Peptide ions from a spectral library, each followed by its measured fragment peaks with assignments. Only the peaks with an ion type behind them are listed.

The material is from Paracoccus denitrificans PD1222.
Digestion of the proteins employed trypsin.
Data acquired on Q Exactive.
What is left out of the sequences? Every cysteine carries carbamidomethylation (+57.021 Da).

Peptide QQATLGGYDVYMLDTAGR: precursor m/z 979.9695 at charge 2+
1417.645, 100 <y13>
404.225, 44 <y4>
240.098, 43 <b2-NH3>
926.440, 33 <y8>
1360.626, 32 <y12>
257.124, 30 <b2>
239.114, 30 <b2-H2O>
412.184, 27 <b4-NH3>
1702.815, 27 <y16>
970.960, 25 <prec-H2O(2+)>
519.252, 25 <y5>
1632.782, 25 <y15 iso1>
1530.729, 22 <y14>
1140.534, 22 <y10>
311.135, 21 <b3-NH3>
1631.774, 20 <y15>
1025.508, 20 <y9>
763.380, 19 <y7>
175.119, 16 <y1>
310.151, 16 <b3-H2O>
1303.601, 14 <y11>
524.284, 13 <b5-H2O>
328.162, 13 <b3>
632.337, 12 <y6>
411.198, 7 <b4-H2O>
429.210, 6 <b4>
173.093, 5 <int. AT>
916.410, 5 <b9-H2O>
582.287, 4 <b6-NH3>
303.178, 4 <y3>
232.141, 4 <y2>
155.082, 4 <int. AT-H2O>
Chance of being right: 0.99

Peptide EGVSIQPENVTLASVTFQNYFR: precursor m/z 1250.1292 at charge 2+
1885.949, 100 <y16>
1446.734, 37 <y12>
1232.612, 31 <y10>
1161.575, 29 <y9>
355.162, 22 <b4-H2O>
975.477, 19 <y7>
468.250, 15 <b5-H2O>
1345.699, 14 <y11>
614.315, 13 <b6>
2013.998, 12 <y17>
599.296, 10 <y4>
486.257, 10 <b5>
1659.843, 9 <y14>
1545.816, 9 <y13>
727.353, 9 <y5>
341.146, 9 <int. PEN>
874.421, 8 <y6>
329.182, 5 <int. SIQ>
173.129, 5 <int. SI-CO>
187.071, 5 <b2>
201.124, 5 <int. SI>
1074.541, 5 <y8>
286.140, 5 <b3>
596.312, 4 <b6-H2O>
175.119, 4 <y1>
943.483, 4 <y16(2+)>
998.493, 4 <y17-H2O(2+)>
1053.523, 4 <b10>
373.170, 3 <b4>
1035.525, 3 <b10-H2O>
1867.930, 3 <y16-H2O>
339.201, 3 <int. IQP>
242.151, 3 <int. IQ>
322.186, 3 <y2>
Chance of being right: 0.99